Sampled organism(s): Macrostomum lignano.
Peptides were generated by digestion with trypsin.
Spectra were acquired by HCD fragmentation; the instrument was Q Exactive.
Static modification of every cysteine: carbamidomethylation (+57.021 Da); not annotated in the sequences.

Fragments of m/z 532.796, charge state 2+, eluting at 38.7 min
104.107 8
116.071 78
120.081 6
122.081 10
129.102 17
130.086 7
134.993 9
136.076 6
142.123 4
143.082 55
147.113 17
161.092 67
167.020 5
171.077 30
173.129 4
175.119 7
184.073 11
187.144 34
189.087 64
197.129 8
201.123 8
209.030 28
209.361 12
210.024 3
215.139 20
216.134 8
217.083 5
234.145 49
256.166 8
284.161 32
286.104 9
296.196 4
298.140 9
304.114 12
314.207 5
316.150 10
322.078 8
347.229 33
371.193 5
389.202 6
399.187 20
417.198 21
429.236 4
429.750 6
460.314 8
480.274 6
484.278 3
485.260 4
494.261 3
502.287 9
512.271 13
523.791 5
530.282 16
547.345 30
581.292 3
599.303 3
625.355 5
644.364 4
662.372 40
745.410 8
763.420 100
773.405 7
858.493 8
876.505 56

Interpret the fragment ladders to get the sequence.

The precursor at m/z 532.796, charge 2+, has a neutral mass of 1063.577 Da.

y ladder (C-terminus first), start = water + proton (19.018):
y1 147.113: +128.095 = K
y2 234.145: +87.032 = S
y3 347.229: +113.084 = L/I
y4 460.314: +113.085 = L/I
y5 547.345: +87.031 = S
y6 662.372: +115.027 = D
y7 763.420: +101.048 = T
y8 876.505: +113.085 = L/I
From the last y ion up to MH+: 188.08 = a gap consistent with G + M, or S + T

Partial sequence: (188.08 Da)LTDSLLSK. Mass does not tell L from I, so L stands for either.

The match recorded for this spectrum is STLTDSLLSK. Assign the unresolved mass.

188.08: ST, 188.080 by calculation
Peptide mass: 1063.576 Da (calculated).

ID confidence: 99%
Fragment assignments: 147.113 y1 | 234.145 y2 | 347.229 y3 | 460.314 y4 | 547.345 y5 | 662.372 y6 | 763.420 y7 | 876.505 y8 | 189.087 b2 | 129.102 y1-H2O | 130.086 y1-NH3 | 216.134 y2-H2O | 644.364 y6-H2O | 745.410 y7-H2O | 858.493 y8-H2O | 429.750 y8-H2O^2 | 480.274 y9-H2O^2 | 171.077 b2-H2O | 284.161 b3-H2O | 161.092 a2 | 523.791 parent-H2O^2 | 173.129 SL-CO internal | 187.144 TL-CO internal | 197.129 TL-H2O internal | 201.123 SL internal | 215.139 TL internal | 217.083 TD internal | 286.104 TDS-H2O internal | 296.196 SLL-H2O internal | 298.140 DSL-H2O internal | 304.114 TDS internal | 314.207 SLL internal | 316.150 DSL internal | 417.198 LTDS internal | 429.236 DSLL internal